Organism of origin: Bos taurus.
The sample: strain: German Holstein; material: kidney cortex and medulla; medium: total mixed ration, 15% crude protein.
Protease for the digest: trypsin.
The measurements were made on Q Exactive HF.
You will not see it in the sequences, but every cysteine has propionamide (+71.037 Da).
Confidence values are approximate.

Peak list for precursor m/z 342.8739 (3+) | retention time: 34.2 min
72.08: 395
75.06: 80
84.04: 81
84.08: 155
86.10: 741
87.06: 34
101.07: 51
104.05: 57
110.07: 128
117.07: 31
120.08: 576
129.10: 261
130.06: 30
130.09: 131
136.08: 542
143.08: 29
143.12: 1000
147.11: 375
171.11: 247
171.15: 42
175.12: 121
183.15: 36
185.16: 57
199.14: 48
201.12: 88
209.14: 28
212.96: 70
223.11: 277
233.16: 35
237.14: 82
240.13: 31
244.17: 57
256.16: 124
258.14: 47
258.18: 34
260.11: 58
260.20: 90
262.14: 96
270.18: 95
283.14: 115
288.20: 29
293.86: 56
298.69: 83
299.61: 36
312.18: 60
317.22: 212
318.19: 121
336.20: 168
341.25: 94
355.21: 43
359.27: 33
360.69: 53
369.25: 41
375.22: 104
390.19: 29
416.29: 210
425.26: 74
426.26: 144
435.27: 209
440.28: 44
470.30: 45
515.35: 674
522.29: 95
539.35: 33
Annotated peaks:
immonium V: 72.08
immonium Q-NH3: 84.04
immonium K-NH3: 84.08
immonium L/I: 86.10
immonium Q: 101.07
immonium H: 110.07
immonium F: 120.08
y1-H2O+: 129.10
y1-NH3+: 130.09
y1+: 147.11
a2+: 209.14
b2+: 237.14
y4++: 244.17
y2+: 260.20
b3-H2O+: 318.19
b3+: 336.20
y3-H2O+: 341.25
y3+: 359.27
y4-NH3+: 470.30
Peptide: HVVFGQVIK (0.99)
Mods: none
Chemical formula: C49H79N13O11
Precursor error: -2.3 ppm
Explained intensity: 39%
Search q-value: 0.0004